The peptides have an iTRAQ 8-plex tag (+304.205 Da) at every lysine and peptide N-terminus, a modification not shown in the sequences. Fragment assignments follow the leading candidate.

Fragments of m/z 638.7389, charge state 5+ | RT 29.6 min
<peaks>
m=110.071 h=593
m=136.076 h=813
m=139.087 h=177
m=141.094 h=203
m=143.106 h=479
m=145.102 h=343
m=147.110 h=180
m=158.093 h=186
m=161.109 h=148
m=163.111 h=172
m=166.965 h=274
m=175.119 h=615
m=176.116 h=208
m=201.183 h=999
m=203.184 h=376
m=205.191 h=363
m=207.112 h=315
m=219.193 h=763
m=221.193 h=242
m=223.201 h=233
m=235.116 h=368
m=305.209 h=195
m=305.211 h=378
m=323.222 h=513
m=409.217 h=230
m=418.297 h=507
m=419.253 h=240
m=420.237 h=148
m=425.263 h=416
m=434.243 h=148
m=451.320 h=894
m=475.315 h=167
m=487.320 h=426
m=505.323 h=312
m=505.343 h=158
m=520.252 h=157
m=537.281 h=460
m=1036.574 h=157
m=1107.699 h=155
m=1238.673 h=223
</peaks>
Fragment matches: 158.093 y1-NH3; 175.119 y1; 305.211 whole tag; 409.217 y3; 425.263 b2-NH3(2+); 520.252 y4-NH3; 537.281 y4; 1107.699 b4
Proposed peptides:
#1 EKLQEEMLQREEAESTLQSFR | 60%
#2 none of these | 40%
Precursor neutral mass: 3188.658 Da

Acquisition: The sample derives from Felis catus. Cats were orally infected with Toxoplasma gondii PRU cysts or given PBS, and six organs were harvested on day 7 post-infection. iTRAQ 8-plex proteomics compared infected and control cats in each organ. Sample conditions: time: 7 days post-infection. Digestion: trypsin. Data were collected on TripleTOF 5600.